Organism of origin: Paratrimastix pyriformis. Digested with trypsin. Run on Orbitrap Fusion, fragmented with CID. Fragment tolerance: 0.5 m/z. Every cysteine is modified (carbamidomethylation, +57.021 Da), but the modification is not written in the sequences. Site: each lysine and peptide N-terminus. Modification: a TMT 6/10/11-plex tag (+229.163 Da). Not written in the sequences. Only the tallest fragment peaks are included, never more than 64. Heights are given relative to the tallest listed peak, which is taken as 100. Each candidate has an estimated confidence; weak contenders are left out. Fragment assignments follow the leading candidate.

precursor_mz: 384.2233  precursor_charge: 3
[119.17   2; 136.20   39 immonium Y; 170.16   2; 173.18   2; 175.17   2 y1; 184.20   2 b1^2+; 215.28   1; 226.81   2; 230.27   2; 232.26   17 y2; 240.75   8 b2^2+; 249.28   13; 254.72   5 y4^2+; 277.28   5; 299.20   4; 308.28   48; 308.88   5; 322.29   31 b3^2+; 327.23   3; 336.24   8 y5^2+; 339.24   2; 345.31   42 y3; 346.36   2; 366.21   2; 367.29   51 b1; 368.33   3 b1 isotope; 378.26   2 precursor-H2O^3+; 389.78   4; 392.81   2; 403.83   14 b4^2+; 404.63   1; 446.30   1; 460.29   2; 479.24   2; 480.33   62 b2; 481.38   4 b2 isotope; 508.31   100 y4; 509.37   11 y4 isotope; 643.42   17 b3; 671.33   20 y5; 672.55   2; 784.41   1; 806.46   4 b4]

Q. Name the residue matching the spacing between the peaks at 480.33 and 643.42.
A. Gap: 163.09 | Match: tyrosine (Y) | Residue mass: 163.06

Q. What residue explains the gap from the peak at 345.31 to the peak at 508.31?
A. The interval measures 163.00 and matches tyrosine (Y), residue mass 163.06.

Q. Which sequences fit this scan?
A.
* HLYYLGR - 99%